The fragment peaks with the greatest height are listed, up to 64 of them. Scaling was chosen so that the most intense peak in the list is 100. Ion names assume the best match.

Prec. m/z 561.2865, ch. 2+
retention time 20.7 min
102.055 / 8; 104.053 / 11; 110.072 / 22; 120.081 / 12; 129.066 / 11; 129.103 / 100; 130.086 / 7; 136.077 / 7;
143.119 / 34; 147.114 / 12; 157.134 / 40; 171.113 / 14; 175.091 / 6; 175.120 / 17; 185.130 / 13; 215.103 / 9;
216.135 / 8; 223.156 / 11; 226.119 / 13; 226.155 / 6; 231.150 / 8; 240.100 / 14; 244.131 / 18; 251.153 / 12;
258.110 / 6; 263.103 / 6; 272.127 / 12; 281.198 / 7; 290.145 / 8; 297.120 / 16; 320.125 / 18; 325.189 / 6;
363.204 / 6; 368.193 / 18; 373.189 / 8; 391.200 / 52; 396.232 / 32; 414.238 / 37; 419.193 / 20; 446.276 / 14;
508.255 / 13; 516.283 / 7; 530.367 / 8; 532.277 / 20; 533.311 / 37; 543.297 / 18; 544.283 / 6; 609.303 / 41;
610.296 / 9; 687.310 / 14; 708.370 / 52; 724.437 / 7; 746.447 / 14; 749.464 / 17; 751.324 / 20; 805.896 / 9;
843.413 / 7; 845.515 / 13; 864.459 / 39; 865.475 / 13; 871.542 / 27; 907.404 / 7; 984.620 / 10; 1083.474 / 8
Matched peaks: 102.055 is a1 | 120.081 is F immonium | 175.120 is y1 | 240.100 is b2-H2O | 258.110 is b2 | 290.145 is y2 | 297.120 is b3-H2O | 508.255 is y4 | 609.303 is y5 | 708.370 is y6 | 864.459 is y8
Peptide: EQGVVTAFDR
Estimated confidence: 0.99
Runners-up: none
Mods: none
Theoretical neutral mass: 1120.5513 Da
Mass error: +6.4 ppm
Share of listed intensity explained: 21%
Bond coverage: 6 of 9
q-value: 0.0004
Neutral mass: 1120.558 Da
Residues the ladder does not order: E1-Q2, G3-V4, A7-F8
Probably mixed in: ALGGSKPLIVTDKGVVK (3+, m/z 561.35): 147.114 is y1 | 185.130 is b2 | 530.367 is y5 | 724.437 is b8 | 746.447 is y7 | 845.515 is y8

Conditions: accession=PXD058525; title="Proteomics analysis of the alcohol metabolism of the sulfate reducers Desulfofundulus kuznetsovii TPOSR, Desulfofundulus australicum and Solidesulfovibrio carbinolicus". The digesting enzyme was trypsin. Run on Orbitrap Exploris 480, fragmented with HCD.